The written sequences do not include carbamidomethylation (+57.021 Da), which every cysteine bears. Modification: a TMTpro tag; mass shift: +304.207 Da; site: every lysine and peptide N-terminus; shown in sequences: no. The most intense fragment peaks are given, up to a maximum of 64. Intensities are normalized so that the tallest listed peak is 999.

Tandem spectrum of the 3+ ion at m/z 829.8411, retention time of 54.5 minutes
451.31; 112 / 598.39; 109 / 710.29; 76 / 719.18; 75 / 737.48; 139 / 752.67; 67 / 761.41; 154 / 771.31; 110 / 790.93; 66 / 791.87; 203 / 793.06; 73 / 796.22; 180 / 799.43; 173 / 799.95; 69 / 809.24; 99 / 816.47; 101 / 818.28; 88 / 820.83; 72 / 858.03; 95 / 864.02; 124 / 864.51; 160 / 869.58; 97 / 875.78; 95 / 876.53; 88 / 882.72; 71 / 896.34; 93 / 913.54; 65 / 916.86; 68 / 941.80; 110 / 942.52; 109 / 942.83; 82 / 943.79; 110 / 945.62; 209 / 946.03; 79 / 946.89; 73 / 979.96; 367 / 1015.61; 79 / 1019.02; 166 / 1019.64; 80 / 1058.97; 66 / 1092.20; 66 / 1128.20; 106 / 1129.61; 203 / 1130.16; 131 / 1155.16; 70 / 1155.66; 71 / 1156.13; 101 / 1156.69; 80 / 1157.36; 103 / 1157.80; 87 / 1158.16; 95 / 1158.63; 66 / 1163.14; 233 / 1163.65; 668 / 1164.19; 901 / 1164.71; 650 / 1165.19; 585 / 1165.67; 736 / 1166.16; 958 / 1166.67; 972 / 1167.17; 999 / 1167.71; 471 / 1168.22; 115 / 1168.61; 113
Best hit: KVSQNKEYFK
Chance of being right: 90%
Elemental formula: C90[13C]28H191N19[15N]8O29 | Calculated mass: 2486.5003 Da | Share of listed intensity explained: 16% | Bonds covered: 7 of 9 | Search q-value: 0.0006 | Residues the ladder does not order: V2-Q4
Fragment assignments: 451.31 y1, 598.39 y2, 761.41 y3, 719.18 y6(2+), 737.48 b1, 1165.67 b5, 799.43 b6(2+), 864.51 b7(2+), 945.62 b8(2+), 1019.02 b9(2+)

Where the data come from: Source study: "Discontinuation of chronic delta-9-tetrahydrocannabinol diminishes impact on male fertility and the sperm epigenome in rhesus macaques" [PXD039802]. Source species: Macaca mulatta. Experimental condition: run type: fraction series; material: seminal fluid; mixed conditions: pre-THC, moderate THC, heavy THC and post-discontinuation samples plus pooled reference. The proteins were cleaved with trypsin. The instrument in this experiment was Orbitrap Fusion. Fragment m/z values are accurate only to about 0.5.